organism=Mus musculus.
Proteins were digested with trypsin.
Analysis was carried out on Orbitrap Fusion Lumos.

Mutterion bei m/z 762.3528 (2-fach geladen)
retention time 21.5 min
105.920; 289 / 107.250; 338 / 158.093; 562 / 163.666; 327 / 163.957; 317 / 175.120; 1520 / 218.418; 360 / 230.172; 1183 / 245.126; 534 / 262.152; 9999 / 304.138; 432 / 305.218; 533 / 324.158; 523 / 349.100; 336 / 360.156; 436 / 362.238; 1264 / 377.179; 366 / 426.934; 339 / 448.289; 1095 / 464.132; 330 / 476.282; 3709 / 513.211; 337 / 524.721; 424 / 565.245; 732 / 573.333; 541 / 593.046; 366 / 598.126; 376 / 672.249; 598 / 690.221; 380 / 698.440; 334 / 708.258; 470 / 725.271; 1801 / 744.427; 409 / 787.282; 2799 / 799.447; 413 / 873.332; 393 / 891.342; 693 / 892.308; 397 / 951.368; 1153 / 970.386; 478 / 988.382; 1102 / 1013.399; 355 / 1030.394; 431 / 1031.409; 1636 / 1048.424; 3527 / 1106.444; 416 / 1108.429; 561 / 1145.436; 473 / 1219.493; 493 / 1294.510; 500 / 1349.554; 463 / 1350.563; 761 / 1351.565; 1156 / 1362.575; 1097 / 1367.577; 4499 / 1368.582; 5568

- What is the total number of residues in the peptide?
  Residue count: 11.

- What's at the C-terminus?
  Arginine (R)

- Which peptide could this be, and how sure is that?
  1. (tmtpro)-GNPPEC(cam)GMDSR, probability 99%

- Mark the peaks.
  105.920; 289 ? / 107.250; 338 ? / 158.093; 562 y1-NH3 / 163.666; 327 ? / 163.957; 317 ? / 175.120; 1520 y1 / 218.418; 360 ? / 230.172; 1183 ? / 245.126; 534 y2-NH3 / 262.152; 9999 y2 / 304.138; 432 ? / 305.218; 533 tag ion / 324.158; 523 internal PPE / 349.100; 336 internal C(cam)GM / 360.156; 436 y3-NH3 / 362.238; 1264 b1 / 377.179; 366 y3 / 426.934; 339 ? / 448.289; 1095 a2 / 464.132; 330 internal C(cam)GMD / 476.282; 3709 b2 / 513.211; 337 ? / 524.721; 424 y9(2+) / 565.245; 732 y5 / 573.333; 541 b3 / 593.046; 366 ? / 598.126; 376 ? / 672.249; 598 internal PPEC(cam)GM / 690.221; 380 internal PEC(cam)GMD / 698.440; 334 ? / 708.258; 470 ? / 725.271; 1801 y6 / 744.427; 409 ? / 787.282; 2799 ? / 799.447; 413 ? / 873.332; 393 ? / 891.342; 693 ? / 892.308; 397 ? / 951.368; 1153 y8 / 970.386; 478 ? / 988.382; 1102 ? / 1013.399; 355 ? / 1030.394; 431 ? / 1031.409; 1636 y9-NH3 / 1048.424; 3527 y9 / 1106.444; 416 ? / 1108.429; 561 ? / 1145.436; 473 y10-NH3 / 1219.493; 493 ? / 1294.510; 500 ? / 1349.554; 463 ? / 1350.563; 761 ? / 1351.565; 1156 ? / 1362.575; 1097 ? / 1367.577; 4499 ? / 1368.582; 5568 ?

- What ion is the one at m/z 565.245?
  That peak, m/z 565.245, is y5: the last 5 residues (GMDSR), charge 1+.

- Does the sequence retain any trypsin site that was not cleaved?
  No site was missed.

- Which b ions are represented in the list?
  b1, b2 and b3.